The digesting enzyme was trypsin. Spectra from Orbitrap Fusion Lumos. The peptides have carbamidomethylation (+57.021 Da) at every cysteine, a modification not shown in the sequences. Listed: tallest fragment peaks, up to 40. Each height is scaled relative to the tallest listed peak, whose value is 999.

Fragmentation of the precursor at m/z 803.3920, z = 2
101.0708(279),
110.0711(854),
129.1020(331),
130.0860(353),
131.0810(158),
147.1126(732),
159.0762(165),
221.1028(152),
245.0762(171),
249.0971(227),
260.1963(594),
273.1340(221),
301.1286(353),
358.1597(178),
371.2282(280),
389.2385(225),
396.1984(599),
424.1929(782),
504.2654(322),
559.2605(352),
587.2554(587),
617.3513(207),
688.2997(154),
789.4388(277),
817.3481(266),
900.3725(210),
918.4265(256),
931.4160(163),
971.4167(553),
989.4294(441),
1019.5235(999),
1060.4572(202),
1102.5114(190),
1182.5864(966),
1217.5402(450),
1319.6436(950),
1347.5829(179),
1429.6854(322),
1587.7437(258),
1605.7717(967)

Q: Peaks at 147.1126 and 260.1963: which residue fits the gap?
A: It works out to 113.0837, which fits leucine or isoleucine (L/I) (residue mass 113.0841).

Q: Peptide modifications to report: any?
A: No.

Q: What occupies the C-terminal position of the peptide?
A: That is lysine (K).

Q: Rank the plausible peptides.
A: SAQHYTETALDEIK [99%]

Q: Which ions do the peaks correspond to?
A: 101.0708 Q immonium, 110.0711 H immonium, 129.1020 y1-H2O, 130.0860 y1-NH3, 131.0810 a2, 147.1126 y1, 159.0762 b2, 245.0762 DE internal, 260.1963 y2, 273.1340 HY-CO internal, 301.1286 HY internal, 358.1597 LDE internal, 371.2282 y3-H2O, 389.2385 y3, 396.1984 a4, 424.1929 b4, 504.2654 y4, 559.2605 a5, 587.2554 b5, 617.3513 y5, 688.2997 b6, 789.4388 y7, 817.3481 b7, 971.4167 b9-H2O, 989.4294 b9, 1019.5235 y9, 1102.5114 b10, 1182.5864 y10, 1217.5402 b11, 1319.6436 y11, 1429.6854 y12-H2O, 1605.7717 p

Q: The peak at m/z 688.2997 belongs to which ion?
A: The annotation at m/z 688.2997 is b6, which stands for the first 6 residues (SAQHYT), charge 1+.

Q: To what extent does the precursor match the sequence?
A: The m/z calculates to 803.3914, so the error is +0.8 ppm.